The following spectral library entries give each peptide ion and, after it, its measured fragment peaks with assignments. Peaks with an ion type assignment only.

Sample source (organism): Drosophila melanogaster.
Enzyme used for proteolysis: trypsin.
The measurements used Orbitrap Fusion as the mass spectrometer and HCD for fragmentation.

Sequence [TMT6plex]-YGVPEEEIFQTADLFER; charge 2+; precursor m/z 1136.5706
(120.081, 6) "Imm-F",
(158.092, 3) "y1-NH3",
(175.119, 24) "y1",
(199.108, 4) "internal PE-CO",
(227.102, 9) "internal PE",
(230.170, 54) "cleaved tag",
(233.165, 3) "internal IF-CO",
(259.092, 4) "internal EE",
(261.159, 3) "internal IF",
(276.134, 5) "internal FQ",
(277.118, 3) "internal FE",
(287.135, 5) "y2-NH3",
(288.119, 3) "internal TAD",
(304.161, 4) "y2",
(356.145, 11) "internal PEE",
(365.238, 20) "a1",
(393.233, 30) "b1",
(422.259, 9) "a2",
(434.203, 6) "y3-NH3",
(450.254, 100) "b2",
(451.231, 5) "y3",
(485.187, 23) "internal PEEE",
(521.328, 66) "a3",
(547.287, 3) "y4-NH3",
(549.323, 60) "b3",
(564.313, 69) "y4",
(598.271, 9) "internal PEEEI",
(662.313, 3) "y5-NH3",
(679.341, 6) "y5",
(745.340, 4) "internal PEEEIF",
(747.424, 3) "a5",
(750.378, 5) "y6",
(775.418, 7) "b5",
(851.426, 5) "y7",
(876.466, 2) "a6",
(904.461, 7) "b6",
(979.484, 4) "y8",
(1005.509, 4) "a7",
(1033.504, 18) "b7",
(1126.552, 7) "y9",
(1146.587, 8) "b8",
(1239.637, 6) "y10",
(1240.639, 6) "y10+i",
(1293.657, 3) "b9",
(1294.659, 3) "b9+i",
(1368.679, 4) "y11",
(1369.682, 5) "y11+i",
(1497.721, 4) "y12",
(1498.725, 5) "y12+i",
(1723.816, 15) "y14",
(1724.819, 26) "y14+i",
(1879.906, 2) "y16",
(1880.909, 4) "y16+i"
Estimated confidence: 99%